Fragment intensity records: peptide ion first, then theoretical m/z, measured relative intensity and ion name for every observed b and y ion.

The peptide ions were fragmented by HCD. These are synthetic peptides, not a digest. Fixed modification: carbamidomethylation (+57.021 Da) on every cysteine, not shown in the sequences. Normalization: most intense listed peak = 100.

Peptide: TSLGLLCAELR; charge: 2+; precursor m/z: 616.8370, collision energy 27
175.1190 [7] y1
189.0870 [26] b2
288.2030 [14] y2
302.1711 [4] b3
359.1925 [19] b4
381.2024 [5] y6++
417.2456 [8] y3
437.7444 [6] y7++
466.2551 [2] y8++
472.2766 [14] b5
488.2827 [19] y4
522.7972 [33] y9++
566.3132 [3] y10++
585.3607 [5] b6
648.3134 [85] y5
761.3975 [100] y6
874.4815 [24] y7
931.5030 [96] y8
1044.5870 [21] y9
1131.6190 [2] y10

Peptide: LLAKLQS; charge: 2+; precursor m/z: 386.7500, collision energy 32
106.0499 [13] y1
227.1754 [28] b2
234.1084 [27] y2
298.2125 [4] b3
330.2080 [2] y6++
347.1925 [31] y3
426.3075 [46] b4
475.2875 [31] y4
539.3915 [4] b5
546.3246 [100] y5
659.4086 [32] y6

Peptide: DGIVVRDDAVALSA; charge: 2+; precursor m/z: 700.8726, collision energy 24
177.0870 [57] y2
286.1397 [9] b3
290.1711 [16] y3
361.2082 [9] y4
385.2082 [7] b4
471.2380 [8] b9++
520.7722 [43] b10++
556.2908 [76] b11++
612.8328 [14] b12++
614.8484 [9] y12++
656.3488 [28] b13++
755.4046 [5] b7
870.4316 [4] b8
941.4687 [24] b9
1016.5371 [5] y10
1040.5371 [49] b10
1111.5742 [100] b11
1115.6055 [9] y11
1224.6583 [32] b12
1228.6896 [11] y12

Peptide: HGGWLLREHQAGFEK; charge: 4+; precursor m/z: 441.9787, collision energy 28
147.1128 [28] y1
195.0876 [10] b2
252.1091 [3] b3
276.1554 [12] y2
340.1741 [5] y6++
362.8579 [12] b9+++
405.5441 [58] b10+++
410.7325 [3] b7++
423.2238 [10] y3
429.2231 [25] b11+++
448.2303 [37] b12+++
475.2538 [22] b8++
480.2453 [45] y4
497.2531 [8] b13+++
505.2685 [3] y12+++
524.2757 [3] y13+++
540.2673 [20] b14+++
543.2828 [25] y14+++
543.7832 [100] b9++
551.2824 [65] y5
607.8174 [27] y10++
643.3311 [5] b11++
664.3566 [13] b6
671.8418 [32] b12++
679.3409 [8] y6
745.3760 [7] b13++
949.5002 [8] b8

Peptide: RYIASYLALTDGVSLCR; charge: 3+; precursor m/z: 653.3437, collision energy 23
175.1190 [11] y1
335.1496 [16] y2
434.2398 [53] b7++
448.2337 [21] y3
454.2187 [11] y8++
469.7584 [79] b8++
510.7608 [11] y9++
526.3004 [37] b9++
535.2657 [84] y4
576.8242 [42] b10++
591.3250 [5] b5
634.3341 [26] y5
662.8484 [26] b12++
691.3556 [74] y6
754.3882 [42] b6
755.8986 [5] b14++
806.3825 [79] y7
867.4723 [47] b7
907.4302 [95] y8
938.5094 [100] b8
1020.5143 [16] y9
1051.5935 [26] b9
1091.5514 [11] y10
1324.6896 [11] b12

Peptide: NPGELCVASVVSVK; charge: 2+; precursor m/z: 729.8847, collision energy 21
147.1128 [14] y1
212.1030 [11] b2
246.1812 [6] y2
269.1244 [3] b3
333.2133 [19] y3
398.1670 [31] b4
432.2816 [8] y4
511.2511 [19] b5
618.3821 [11] y6
624.3369 [6] y12++
672.8632 [100] y13++
689.4192 [22] y7
770.3502 [8] b7
788.4876 [22] y8
841.3873 [8] b8
928.4193 [3] b9
948.5182 [39] y9
1061.6023 [36] y10
1126.5562 [8] b11
1190.6449 [8] y11
1247.6664 [11] y12

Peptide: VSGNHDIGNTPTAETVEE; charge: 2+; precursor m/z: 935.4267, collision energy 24
148.0604 [4] y1
277.1030 [52] y2
376.1714 [26] y3
477.2191 [30] y4
495.2310 [4] b5
597.2809 [11] b12++
606.2617 [17] y5
610.2579 [13] b6
632.7994 [20] b13++
677.2988 [9] y6
697.3207 [50] b14++
723.3420 [46] b7
747.8446 [78] b15++
780.3635 [24] b8
797.3788 [35] b16++
842.3765 [4] y16++
861.9001 [50] b17++
875.3993 [65] y8
894.4064 [33] b9
976.4470 [11] y9
995.4541 [100] b10
1147.5114 [7] y11
1193.5546 [17] b12
1264.5917 [26] b13
1375.6223 [4] y13
1393.6343 [39] b14
1494.6819 [17] b15
1593.7504 [20] b16

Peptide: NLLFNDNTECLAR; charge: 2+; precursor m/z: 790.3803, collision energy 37
175.1190 [34] y1
228.1343 [94] b2
246.1561 [16] y2
341.2183 [67] b3
359.2401 [10] y3
519.2708 [32] y4
648.3134 [18] y5
749.3610 [21] y6
863.4040 [69] y7
978.4309 [33] y8
1092.4739 [83] y9
1221.5205 [3] b10
1239.5422 [100] y10
1334.6045 [3] b11
1352.6263 [34] y11

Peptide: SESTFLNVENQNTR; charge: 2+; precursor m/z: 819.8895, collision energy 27
175.1190 [7] y1
217.0819 [29] b2
276.1666 [8] y2
304.1139 [11] b3
390.2096 [14] y3
405.1616 [7] b4
518.2681 [16] y4
544.2782 [3] y9++
552.2300 [11] b5
617.8124 [5] y10++
632.3110 [39] y5
665.3141 [7] b6
668.3362 [3] y11++
711.8522 [4] y12++
761.3536 [96] y6
779.3570 [4] b7
860.4221 [49] y7
878.4254 [9] b8
974.4650 [100] y8
1007.4680 [1] b9
1087.5491 [62] y9
1234.6174 [24] y10
1335.6652 [5] y11
1422.6971 [6] y12

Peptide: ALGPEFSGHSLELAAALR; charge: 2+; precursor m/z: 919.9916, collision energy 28
175.1190 [6] y1
185.1284 [1] b2
242.1499 [2] b3
288.2030 [3] y2
359.2401 [5] y3
430.2773 [6] y4
468.2453 [4] b5
501.3144 [7] y5
540.8116 [2] y10++
569.3224 [1] y11++
612.8384 [2] y12++
614.3984 [9] y6
615.3137 [6] b6
686.3726 [9] y13++
702.3457 [2] b7
743.4410 [7] y7
750.8939 [1] y14++
759.3672 [2] b8
799.4203 [40] y15++
827.9310 [100] y16++
856.5251 [9] y8
884.4730 [11] y17++
896.4261 [10] b9
943.5571 [22] y9
983.4581 [3] b10
1080.6160 [12] y10
1096.5422 [2] b11
1137.6375 [19] y11
1224.6696 [26] y12
1338.6688 [2] b13
1371.7379 [8] y13
1409.7059 [2] b14
1480.7430 [2] b15
1500.7805 [2] y14
1654.8547 [1] y16
1664.8643 [1] b17

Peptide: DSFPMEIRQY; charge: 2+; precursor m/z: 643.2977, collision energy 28
182.0812 [2] y1
203.0663 [5] b2
350.1347 [2] b3
447.1874 [2] b4
466.2408 [9] y3
468.7340 [100] y7++
542.2682 [20] y8++
579.3250 [12] y4
708.3675 [18] y5
839.4080 [18] y6
936.4608 [92] y7
976.4557 [2] b8
1083.5292 [3] y8

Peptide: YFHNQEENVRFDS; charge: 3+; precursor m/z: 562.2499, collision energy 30
106.0499 [31] y1
221.0768 [10] y2
281.6241 [4] b4++
311.1390 [3] b2
312.1610 [3] y5++
345.6534 [16] b5++
368.1452 [4] y3
410.1747 [23] b6++
448.1979 [38] b3
474.6960 [11] b7++
524.2463 [64] y4
623.3148 [55] y5
659.3022 [10] b10++
687.8053 [9] y11++
690.2994 [33] b5
737.3577 [100] y6
761.3395 [20] y12++
790.3499 [19] b12++
819.3420 [26] b6
866.4003 [49] y7
948.3846 [11] b7
995.4429 [5] y8
1062.4275 [7] b8
1237.5443 [5] y10

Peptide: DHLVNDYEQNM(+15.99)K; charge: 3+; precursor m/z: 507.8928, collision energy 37
147.1128 [7] y1
253.0931 [90] b2
294.1482 [12] y2
347.6614 [4] b6++
366.1772 [100] b3
408.1911 [16] y3
465.2456 [35] b4
536.2497 [14] y4
579.2885 [19] b5
665.2923 [26] y5
694.3155 [59] b6
828.3557 [3] y6
857.3788 [6] b7